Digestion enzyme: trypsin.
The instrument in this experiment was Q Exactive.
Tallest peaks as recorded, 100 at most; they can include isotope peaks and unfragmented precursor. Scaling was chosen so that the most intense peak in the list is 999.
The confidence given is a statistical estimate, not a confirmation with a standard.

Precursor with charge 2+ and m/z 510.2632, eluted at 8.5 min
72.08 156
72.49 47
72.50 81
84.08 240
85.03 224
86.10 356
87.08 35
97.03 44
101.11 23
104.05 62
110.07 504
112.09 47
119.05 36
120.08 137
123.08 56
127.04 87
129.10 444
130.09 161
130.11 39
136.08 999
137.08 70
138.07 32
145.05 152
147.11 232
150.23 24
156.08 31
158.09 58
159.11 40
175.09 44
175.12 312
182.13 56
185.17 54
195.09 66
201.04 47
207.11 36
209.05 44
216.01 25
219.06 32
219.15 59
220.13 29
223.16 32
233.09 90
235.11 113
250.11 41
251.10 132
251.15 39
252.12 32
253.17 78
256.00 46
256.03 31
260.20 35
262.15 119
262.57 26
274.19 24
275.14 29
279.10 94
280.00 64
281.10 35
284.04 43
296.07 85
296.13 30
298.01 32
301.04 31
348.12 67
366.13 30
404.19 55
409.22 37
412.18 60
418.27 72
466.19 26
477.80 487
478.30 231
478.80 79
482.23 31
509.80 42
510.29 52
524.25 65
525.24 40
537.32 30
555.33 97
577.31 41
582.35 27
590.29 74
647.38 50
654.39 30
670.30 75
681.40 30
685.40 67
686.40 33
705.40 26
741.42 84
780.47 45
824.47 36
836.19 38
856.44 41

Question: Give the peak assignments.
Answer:
- y1, 147.11
- y2, 260.20
- y4, 418.27
- y5, 555.33
- y6, 654.39
- y7, 741.42
- y8, 856.44
- b2, 279.10
- b3, 366.13
- y1-H2O, 129.10
- y1-NH3, 130.09
- y5-H2O, 537.32
- b3-H2O, 348.12
- a2, 251.10
- internal-HGT, 296.13
- internal-HGTL, 409.22
- imm V, 72.08
- imm K-NH3, 84.08
- imm L/I, 86.10
- imm K, 101.11
- imm H, 110.07
- imm Y, 136.08
- y1-H2O isotope, 130.11
- imm Y isotope, 137.08

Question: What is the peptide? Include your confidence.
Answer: YDSVHGTLK
How sure: confident

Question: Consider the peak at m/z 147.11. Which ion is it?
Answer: m/z 147.11 is due to y1, that is, the last residue (K), charge 1+.